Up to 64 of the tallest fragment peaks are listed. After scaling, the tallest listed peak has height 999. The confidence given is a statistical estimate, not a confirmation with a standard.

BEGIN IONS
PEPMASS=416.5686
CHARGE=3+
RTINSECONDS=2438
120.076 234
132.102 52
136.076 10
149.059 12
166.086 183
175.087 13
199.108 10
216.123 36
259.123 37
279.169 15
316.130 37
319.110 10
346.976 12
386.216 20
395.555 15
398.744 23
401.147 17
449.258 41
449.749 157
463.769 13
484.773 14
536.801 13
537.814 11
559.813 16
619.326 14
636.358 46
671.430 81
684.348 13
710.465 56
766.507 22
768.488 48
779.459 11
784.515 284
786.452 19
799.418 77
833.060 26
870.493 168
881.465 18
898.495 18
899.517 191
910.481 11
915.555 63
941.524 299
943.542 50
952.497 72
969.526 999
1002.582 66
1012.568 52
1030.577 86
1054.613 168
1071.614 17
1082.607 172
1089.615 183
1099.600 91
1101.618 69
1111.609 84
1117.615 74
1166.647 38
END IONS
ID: RPRPEYVAIF, probability 99%
Modifications: none
Elemental formula: C59H90N16O14
Matched intensity: 45%
Source protein: Tectonic-3 (TCTN3, Q6NUS6)
Location: 453-462
Stretches of unproven order: R1-E5
Ions assigned:
136.076	imm(Y)
166.086	y1
279.169	y2
449.749	b7(2+)
619.326	b5-NH3
636.358	b5
799.418	b6
870.493	a7
881.465	b7-NH3
898.495	b7
952.497	b8-NH3
969.526	b8
1054.613	a9
1082.607	b9

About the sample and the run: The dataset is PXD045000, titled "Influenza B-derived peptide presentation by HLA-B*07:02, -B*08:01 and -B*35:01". Source species: Homo sapiens. Recorded for this sample: strain: C1R.B*07:02; material: B-lymphoblastoid cells; genotype: transfected with HLA-B*07:02; treatment: uninfected; extract: HLA class I peptides immunopurified with W6/32 antibody; fraction: pool 4. No protease step here; the peptides were measured undigested. The measurements were made on Q Exactive.